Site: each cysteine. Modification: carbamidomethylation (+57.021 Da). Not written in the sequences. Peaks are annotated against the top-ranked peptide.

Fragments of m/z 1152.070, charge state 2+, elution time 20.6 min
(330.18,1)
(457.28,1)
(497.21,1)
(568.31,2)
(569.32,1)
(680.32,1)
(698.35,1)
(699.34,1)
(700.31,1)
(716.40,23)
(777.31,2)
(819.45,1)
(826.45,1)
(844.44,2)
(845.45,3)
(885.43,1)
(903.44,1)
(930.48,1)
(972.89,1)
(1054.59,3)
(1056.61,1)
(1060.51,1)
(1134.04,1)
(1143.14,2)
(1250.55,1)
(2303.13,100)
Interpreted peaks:
y7 716.40
y8 +Q 844.44
y10 +PI 1054.59
b9 903.44
y4-H2O 457.28
y8-H2O 826.45
b6-H2O 568.31
b9-H2O 885.43
precursor 2303.13
Best candidate: NTVASLETSEGCPIQPGSSLQK
Confidence: 60%

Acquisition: The digestion used trypsin. Run on timsTOF Pro.